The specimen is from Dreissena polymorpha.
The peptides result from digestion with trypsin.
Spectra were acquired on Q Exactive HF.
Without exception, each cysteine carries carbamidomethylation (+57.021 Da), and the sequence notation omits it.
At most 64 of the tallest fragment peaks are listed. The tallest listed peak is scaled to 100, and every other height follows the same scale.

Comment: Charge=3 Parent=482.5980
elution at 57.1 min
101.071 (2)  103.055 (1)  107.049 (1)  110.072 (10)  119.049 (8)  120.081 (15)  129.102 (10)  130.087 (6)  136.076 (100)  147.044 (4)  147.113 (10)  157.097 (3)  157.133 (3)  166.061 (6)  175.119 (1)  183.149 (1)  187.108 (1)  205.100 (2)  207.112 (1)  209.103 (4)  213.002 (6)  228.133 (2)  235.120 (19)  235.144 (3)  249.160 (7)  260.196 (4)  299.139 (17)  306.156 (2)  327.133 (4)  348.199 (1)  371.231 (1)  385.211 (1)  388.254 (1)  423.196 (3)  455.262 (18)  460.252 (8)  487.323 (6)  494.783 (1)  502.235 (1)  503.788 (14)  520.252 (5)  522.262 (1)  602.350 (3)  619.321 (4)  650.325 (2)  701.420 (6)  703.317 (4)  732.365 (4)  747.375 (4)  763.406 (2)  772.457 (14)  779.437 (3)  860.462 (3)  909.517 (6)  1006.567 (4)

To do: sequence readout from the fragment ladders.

Precursor neutral mass is 1444.772 Da (m/z 482.5980, charge state 3+).

y ions in order from the C-terminus, measured from water plus a proton (19.018):
y1 147.113: +128.095 = K
y2 260.196: +113.083 = L/I
y3 388.254: +128.058 = Q
y4 487.323: +99.069 = V
y5 602.350: +115.027 = D
y6 701.420: +99.070 = V
y7 772.457: +71.037 = A
y8 909.517: +137.060 = H
y9 1006.567: +97.050 = P
From the final y ion to the whole peptide (MH+): 439.21 = unidentified residues

These steps get as far as [439.21]PHAVDVQLK, leaving the gaps open. Leu and Ile weigh the same, so both are written L.

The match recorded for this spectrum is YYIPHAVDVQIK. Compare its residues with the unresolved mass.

439.21 Da is YYI, whose residues add up to 439.211.
Peptide mass: 1444.771 Da (calculated).

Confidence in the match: 99%
Peak assignments:
m/z 101.071: imm Q
m/z 110.072: imm H
m/z 129.102: y1-H2O+
m/z 130.087: y1-NH3+
m/z 136.076: imm Y
m/z 147.113: y1+
m/z 209.103: int HA
m/z 228.133: int VQ
m/z 235.120: int PH
m/z 260.196: y2+
m/z 299.139: a2+
m/z 306.156: int PHA
m/z 327.133: b2+
m/z 371.231: y3-NH3+
m/z 385.211: int AVDV
m/z 388.254: y3+
m/z 423.196: int HAVD
m/z 455.262: y8++
m/z 487.323: y4+
m/z 494.783: y9-H2O++
m/z 503.788: y9++
m/z 520.252: int PHAVD
m/z 602.350: y5+
m/z 619.321: int PHAVDV
m/z 701.420: y6+
m/z 772.457: y7+
m/z 909.517: y8+
m/z 1006.567: y9+